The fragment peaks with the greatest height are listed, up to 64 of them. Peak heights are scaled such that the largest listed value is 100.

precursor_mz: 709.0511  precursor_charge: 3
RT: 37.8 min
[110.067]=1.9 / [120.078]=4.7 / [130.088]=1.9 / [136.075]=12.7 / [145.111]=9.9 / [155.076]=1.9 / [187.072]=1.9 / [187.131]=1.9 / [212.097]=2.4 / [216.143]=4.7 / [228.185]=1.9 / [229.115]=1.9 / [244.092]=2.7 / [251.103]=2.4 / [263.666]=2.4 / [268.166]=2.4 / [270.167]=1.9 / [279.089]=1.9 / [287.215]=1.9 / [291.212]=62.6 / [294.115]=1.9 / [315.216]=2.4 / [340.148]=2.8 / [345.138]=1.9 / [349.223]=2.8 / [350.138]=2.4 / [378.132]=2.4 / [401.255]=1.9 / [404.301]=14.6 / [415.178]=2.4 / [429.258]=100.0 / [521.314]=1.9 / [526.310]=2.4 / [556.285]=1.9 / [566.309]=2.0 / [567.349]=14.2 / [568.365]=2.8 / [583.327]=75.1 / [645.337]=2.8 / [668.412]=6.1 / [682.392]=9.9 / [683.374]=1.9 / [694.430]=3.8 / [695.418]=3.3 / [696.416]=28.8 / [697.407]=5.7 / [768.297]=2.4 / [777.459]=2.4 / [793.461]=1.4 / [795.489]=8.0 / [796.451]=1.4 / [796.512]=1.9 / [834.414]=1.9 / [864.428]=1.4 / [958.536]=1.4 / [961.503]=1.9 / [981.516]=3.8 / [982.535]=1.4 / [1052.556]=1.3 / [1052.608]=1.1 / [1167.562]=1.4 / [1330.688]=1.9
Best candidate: (+144.10)-AVNPGLVYDAGEIDYIK(+144.10)
Match confidence: 99%
Other possibilities: none
Mods: an iTRAQ 4-plex tag on the N-terminus and an iTRAQ 4-plex tag on K17
Elemental formula: C92[13C]6H153N21[15N]2O29
Precursor error: -1.5 ppm
Intensity explained: 76%
Taxon: Corchorus olitorius
Measured neutral mass: 2124.131 Da
Ion assignments: 291.212 is y(1) | 404.301 is y(2) | 682.392 is y(4) | 1052.556 is y(8) | 216.143 is b(1) | 315.216 is b(2) | 429.258 is b(3) | 526.310 is b(4) | 583.327 is b(5) | 696.416 is b(6) | 795.489 is b(7) | 958.536 is b(8) | 1330.688 is b(12) | 566.309 is b(5)-NH3 | 777.459 is b(7)-H2O | 287.215 is a(2) | 401.255 is a(3) | 187.072 is internal DA | 244.092 is internal DAG | 268.166 is internal PGL | 136.075 is imm Y | 145.111 is intact tag

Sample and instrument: organism=Corchorus olitorius. Recorded for this sample: run type: fraction series; material: seedling extracellular matrix; extract: CaCl2-extracted cell wall proteins; itraq mix: uninfected control (114), Macrophomina phaseolina infected 24 h (115), 48 h (116), 96 h (117); fraction: SCX fraction 3. Proteins were subjected to digestion with trypsin. Analysis was carried out on TripleTOF 6600.